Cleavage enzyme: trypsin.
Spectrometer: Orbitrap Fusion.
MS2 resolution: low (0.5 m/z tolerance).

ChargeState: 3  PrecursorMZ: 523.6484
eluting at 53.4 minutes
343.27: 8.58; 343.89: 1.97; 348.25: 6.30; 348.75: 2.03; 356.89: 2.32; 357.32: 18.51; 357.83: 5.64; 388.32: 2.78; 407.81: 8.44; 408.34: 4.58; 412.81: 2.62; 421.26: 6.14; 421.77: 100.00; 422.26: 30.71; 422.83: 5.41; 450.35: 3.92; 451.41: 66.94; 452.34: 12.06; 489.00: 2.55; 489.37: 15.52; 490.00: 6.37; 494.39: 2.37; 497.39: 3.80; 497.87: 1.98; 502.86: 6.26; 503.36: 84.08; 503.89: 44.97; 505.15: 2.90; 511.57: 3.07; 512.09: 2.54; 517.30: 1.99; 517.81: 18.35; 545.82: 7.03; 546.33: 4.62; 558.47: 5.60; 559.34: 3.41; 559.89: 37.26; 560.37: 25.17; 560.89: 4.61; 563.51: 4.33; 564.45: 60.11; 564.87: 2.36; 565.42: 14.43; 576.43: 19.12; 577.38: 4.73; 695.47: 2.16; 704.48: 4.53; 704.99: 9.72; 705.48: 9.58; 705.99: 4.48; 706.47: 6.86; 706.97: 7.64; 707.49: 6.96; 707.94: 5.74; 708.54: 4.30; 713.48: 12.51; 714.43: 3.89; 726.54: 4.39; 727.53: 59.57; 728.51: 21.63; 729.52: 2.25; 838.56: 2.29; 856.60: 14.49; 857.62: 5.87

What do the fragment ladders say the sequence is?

The 3+ precursor at m/z 523.6484 corresponds to a neutral mass of 1567.923 Da.

y series | from C-terminus | start H2O + H+ (19.018):
y1 451.41: +432.39 = K(+304.21)
y2 564.45: +113.04 = L/I
y3 727.53: +163.08 = Y
y4 856.60: +129.07 = E
The last y ion falls 712.33 short of MH+, which corresponds to a gap that this step does not resolve

With a proton (1.007) as the starting point, the b ladder from the N-terminus reads:
b2 489.37: +488.36 = perhaps A + L/I, or P + S, after taking off the terminal +304.21 (order unknown)
b3 576.43: +87.06 = S
b4 713.48: +137.05 = H

Combined: [gap 488.36]SHEYLK(tmtpro). These steps give only the mass of each gap. Leu and Ile weigh the same, so both are written L.

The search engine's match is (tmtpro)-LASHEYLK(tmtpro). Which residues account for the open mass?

488.36: (tmtpro)-LA, 488.328 by calculation
Total: 1567.922 Da calculated, 1567.923 Da from the precursor.

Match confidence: confident
Explained peaks: 357.32 (b4++), 421.77 (b5++), 451.41 (y1), 452.34 (y1 M+1), 489.37 (b2), 497.39 (y5++), 503.36 (b6++), 517.81 (precursor-H2O+++), 559.89 (b7++), 564.45 (y2), 576.43 (b3), 577.38 (b3 M+1), 695.47 (b4-H2O), 713.48 (b4), 714.43 (b4 M+1), 727.53 (y3), 728.51 (y3 M+1), 856.60 (y4), 857.62 (y4 M+1)